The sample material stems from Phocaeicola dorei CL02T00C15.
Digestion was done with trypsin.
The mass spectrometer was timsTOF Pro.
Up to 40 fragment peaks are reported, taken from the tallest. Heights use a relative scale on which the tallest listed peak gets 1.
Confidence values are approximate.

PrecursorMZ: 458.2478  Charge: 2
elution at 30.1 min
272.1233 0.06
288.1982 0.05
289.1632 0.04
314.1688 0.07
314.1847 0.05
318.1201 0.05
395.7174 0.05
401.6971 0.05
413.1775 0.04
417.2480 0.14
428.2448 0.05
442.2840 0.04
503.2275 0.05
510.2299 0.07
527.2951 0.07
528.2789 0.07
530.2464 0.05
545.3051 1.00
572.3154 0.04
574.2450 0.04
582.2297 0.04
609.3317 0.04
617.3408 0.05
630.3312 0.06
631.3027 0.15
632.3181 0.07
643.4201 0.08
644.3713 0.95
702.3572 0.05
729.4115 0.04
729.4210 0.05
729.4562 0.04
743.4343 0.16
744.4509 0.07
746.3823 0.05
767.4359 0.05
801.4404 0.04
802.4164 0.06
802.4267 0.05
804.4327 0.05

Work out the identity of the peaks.
288.1982 is y2; 417.2480 is y3; 545.3051 is y4; 644.3713 is y5; 743.4343 is y6; 272.1233 is b3; 527.2951 is y4-H2O; 528.2789 is y4-NH3; 314.1688 is int. DVV

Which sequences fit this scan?
GDVVQELR (confidence 99%)

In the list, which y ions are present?
y2, y3, y4, y5 and y6.

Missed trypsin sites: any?
No missed cleavages.